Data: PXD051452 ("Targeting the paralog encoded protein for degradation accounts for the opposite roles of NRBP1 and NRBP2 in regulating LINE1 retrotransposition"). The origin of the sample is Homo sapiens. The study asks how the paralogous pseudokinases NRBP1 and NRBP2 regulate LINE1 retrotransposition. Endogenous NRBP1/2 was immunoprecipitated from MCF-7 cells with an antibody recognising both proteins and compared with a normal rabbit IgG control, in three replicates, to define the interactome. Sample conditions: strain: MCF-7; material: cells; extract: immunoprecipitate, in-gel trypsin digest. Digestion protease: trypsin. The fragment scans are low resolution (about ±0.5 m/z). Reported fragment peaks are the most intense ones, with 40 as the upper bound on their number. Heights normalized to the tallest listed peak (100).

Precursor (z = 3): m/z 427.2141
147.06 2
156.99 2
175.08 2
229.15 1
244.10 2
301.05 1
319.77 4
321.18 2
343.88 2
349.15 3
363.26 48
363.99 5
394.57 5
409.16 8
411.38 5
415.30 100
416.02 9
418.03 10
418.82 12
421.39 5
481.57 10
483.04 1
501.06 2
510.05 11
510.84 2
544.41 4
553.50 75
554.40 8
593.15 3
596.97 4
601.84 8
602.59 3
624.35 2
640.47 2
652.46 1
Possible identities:
1. SSSGPPHE[Methyl]TAAPK (more likely than not, 70%)
2. anything else (less likely, 30%)
Measured neutral mass: 1278.620 Da
Assignments: 175.08 -> b2; 363.26 -> y11-H2O^3; 416.02 -> b5; 481.57 -> y9^2; 510.05 -> y10^2 or b11-H2O^2; 553.50 -> y11^2; 596.97 -> y12^2